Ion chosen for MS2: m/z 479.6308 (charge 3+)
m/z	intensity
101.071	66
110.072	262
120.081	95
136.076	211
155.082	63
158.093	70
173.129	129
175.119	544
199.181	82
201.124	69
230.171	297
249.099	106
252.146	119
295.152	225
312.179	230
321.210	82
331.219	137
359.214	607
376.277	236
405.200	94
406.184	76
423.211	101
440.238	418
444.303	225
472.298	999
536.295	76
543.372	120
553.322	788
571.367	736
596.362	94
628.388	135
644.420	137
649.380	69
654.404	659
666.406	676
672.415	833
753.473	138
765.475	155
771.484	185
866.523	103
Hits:
#1 [TMT6plex]-ELVTVLLQHR | 99%
Formula: C62[13C]4H114N17[15N]O17
Precursor mass error: -0.6 ppm
Explained intensity: 87%
Bonds covered: 9 of 9
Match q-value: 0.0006
Protein: Acyl-CoA-binding domain-containing protein 6 (ACBD6, Q9BR61)
Protein's organism: Homo sapiens
Measured neutral mass: 1435.871 Da
Order not fixed by the main ion series: none
What each peak is: 175.119 [y1], 312.179 [y2], 440.238 [y3], 553.322 [y4], 666.406 [y5], 765.475 [y6], 866.523 [y7], 359.214 [b1], 472.298 [b2], 571.367 [b3], 672.415 [b4], 771.484 [b5], 158.093 [y1-NH3], 295.152 [y2-NH3], 423.211 [y3-NH3], 536.295 [y4-NH3], 649.380 [y5-NH3], 654.404 [b4-H2O], 753.473 [b5-H2O], 331.219 [a1], 444.303 [a2], 543.372 [a3], 644.420 [a4], 173.129 [internal VT-CO], 201.124 [internal VT], 101.071 [imm(Q)], 110.072 [imm(H)], 230.171 [cleaved tag]

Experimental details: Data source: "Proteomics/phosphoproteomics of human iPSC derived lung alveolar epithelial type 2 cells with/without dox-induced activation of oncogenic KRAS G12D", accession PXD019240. This sample is of Homo sapiens origin. The sample: strain: iPSC line with NKX2-1 GFP and SFTPC tdTomato reporters; material: iPSC-derived alveolar epithelial type 2 cells; genotype: doxycycline-inducible KRAS G12D in AAVS1; extract: whole proteome; tmt mix: doxycycline vs vehicle. For digestion, trypsin was used. Instrument | Q Exactive HF-X. These are deconvoluted peaks, so an ion of higher charge, the precursor included, can appear at its 1+ m/z.